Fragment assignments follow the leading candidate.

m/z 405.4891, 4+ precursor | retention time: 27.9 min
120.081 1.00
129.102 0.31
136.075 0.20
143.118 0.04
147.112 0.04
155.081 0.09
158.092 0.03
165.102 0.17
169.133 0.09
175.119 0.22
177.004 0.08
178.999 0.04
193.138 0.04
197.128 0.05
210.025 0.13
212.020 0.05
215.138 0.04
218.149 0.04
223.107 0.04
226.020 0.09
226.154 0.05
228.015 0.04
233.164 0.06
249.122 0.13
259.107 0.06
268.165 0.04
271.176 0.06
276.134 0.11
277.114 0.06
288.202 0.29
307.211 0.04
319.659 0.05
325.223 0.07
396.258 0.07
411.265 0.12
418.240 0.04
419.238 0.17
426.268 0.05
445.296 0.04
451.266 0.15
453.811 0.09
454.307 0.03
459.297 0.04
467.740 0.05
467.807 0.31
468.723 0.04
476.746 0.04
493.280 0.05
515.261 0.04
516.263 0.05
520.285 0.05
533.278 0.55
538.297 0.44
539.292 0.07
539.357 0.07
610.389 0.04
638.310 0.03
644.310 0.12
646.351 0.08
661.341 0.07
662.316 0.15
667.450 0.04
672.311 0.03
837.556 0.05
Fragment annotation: 538.297 y4; 467.807 b9^2; 288.202 y2; 175.119 y1; 136.075 imm(Y); 451.266 y3; 411.265 b8^2; 325.223 b3; 539.357 b5; 396.258 int LKPG; 271.176 y2-NH3; 426.268 b4; 226.154 b2; 467.740 y8-H2O^2; 520.285 y4-H2O; 476.746 y8^2; 459.297 b9-NH3^2; 667.450 b6; 268.165 int PGI; 307.211 b3-H2O; 158.092 y1-NH3
Peptide candidates:
- KPVTLKPGIM(+15.99)SYLR: 0.99
Modifications: oxidation on M10
Chemical formula: C74H127N19O19S
Monoisotopic mass: 1617.9276 Da
Precursor mass error: -0.2 ppm
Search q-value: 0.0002
Measured neutral mass: 1617.927 Da
Stretches of unproven order: K1-P2, P7-G8

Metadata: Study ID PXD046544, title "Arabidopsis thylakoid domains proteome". The sample was taken from Arabidopsis thaliana. Sample details: strain: Col-0; genotype: wild type; material: thylakoid stroma lamellae fraction. Peptides were generated by digestion with trypsin. Spectra were recorded on Q Exactive using HCD fragmentation.